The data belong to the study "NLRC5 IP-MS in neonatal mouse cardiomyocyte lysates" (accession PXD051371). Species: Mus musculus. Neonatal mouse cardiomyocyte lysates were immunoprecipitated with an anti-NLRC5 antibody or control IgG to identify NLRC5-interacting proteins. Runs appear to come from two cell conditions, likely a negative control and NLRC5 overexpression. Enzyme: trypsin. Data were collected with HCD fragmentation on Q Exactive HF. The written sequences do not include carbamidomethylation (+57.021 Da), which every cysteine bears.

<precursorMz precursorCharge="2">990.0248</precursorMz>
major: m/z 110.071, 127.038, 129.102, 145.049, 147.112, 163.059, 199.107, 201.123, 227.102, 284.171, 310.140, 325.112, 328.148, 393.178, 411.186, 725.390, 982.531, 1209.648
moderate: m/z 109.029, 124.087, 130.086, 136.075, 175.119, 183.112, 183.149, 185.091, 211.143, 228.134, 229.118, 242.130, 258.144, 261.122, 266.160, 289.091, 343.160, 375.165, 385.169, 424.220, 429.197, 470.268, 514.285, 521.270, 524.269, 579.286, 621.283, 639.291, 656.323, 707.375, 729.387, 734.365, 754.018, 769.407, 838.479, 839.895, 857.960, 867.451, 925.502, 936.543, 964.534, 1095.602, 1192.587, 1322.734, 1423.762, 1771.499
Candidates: {"EVPETTINLGSIPTGSVHK": "very strong, 99%"}
Modifications: none | Molecular formula: C86H143N23O30 | Precursor mass error: -1.0 ppm | From protein: Xin actin-binding repeat-containing protein 1 (Xirp1, O70373) | Protein positions: 713-731 | Precursor neutral mass: 1978.035 Da
Fragment assignments: 147.11 [y_1]; 284.17 [y_2]; 470.27 [y_4]; 725.39 [y_7]; 838.48 [y_8]; 925.50 [y_9]; 982.53 [y_10]; 1095.60 [y_11]; 1209.65 [y_12]; 1322.73 [y_13]; 1423.76 [y_14]; 229.12 [b_2]; 129.10 [y_1-H2O]; 130.09 [y_1-NH3]; 266.16 [y_2-H2O]; 707.38 [y_7-H2O]; 964.53 [y_10-H2O]; 867.45 [y_17-NH3 2+]; 639.29 [b_6-H2O]; 201.12 [a_2]; 258.14 [int LGS]; 310.14 [int PET-H2O]; 328.15 [int PET]; 343.16 [int PTGS]; 429.20 [int PETT]; 579.29 [int PTGSVH]; 656.32 [int PETTIN]; 110.07 [immonium H]